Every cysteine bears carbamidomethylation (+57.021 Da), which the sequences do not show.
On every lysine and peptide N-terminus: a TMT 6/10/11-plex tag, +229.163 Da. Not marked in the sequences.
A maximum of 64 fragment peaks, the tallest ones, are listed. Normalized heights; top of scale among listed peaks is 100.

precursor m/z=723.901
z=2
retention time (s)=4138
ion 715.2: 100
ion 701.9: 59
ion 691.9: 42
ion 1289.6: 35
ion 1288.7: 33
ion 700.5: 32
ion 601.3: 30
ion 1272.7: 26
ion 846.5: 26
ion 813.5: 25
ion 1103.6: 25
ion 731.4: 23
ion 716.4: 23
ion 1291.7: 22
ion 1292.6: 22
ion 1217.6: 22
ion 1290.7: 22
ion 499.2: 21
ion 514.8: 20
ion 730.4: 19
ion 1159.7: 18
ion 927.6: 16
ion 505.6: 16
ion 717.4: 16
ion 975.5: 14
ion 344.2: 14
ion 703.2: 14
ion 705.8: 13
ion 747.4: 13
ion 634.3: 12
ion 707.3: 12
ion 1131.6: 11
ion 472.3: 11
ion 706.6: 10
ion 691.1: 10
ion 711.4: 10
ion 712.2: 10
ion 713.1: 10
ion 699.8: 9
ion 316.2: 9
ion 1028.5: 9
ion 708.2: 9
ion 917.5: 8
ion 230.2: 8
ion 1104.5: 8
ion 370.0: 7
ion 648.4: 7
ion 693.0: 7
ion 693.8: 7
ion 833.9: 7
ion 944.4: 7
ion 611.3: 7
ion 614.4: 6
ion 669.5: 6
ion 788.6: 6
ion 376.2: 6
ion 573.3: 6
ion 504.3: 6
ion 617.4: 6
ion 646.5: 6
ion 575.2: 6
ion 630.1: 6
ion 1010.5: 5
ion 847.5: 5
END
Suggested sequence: NQEVINTMLR [secure]
Modified residues: only the fixed ones
Chemical formula: C58[13C]4H108N17[15N]O19S
Share of listed intensity explained: 43%
Backbone bonds with an ion: 9 of 9
Source protein: High affinity cAMP-specific and IBMX-insensitive 3',5'-cyclic phosphodiesterase 8A (PDE8A, O60658)
Protein positions: 700-709
Explained peaks: prec-18(2+) 715.2, b4 700.5, b3 601.3, b9 1272.7, y7 846.5, b5 813.5, y9 1103.6, y6-17 730.4, b8 1159.7, b6 927.6, y8 975.5, b1 344.2, y6 747.4, y5 634.3, a8 1131.6, b2 472.3, a1 316.2, b7 1028.5, y9+i 1104.5, a3 573.3, y5-17 617.4, b7-18 1010.5, y7+i 847.5

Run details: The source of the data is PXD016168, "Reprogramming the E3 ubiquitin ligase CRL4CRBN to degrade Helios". The origin of the sample is Homo sapiens. Experimental condition: run type: fraction series; strain: Jurkat; material: cells; health: T-cell acute lymphoblastic leukemia cell line; time: 4 hours; tmt channels: vehicle (DMSO) x3, ALV1 1 µM, ALV2 1 µM; fraction: 3. For digestion, trypsin was used. Instrument: Orbitrap Fusion Lumos; fragmentation: CID. Fragment masses are of low resolution, good to about 0.5 m/z.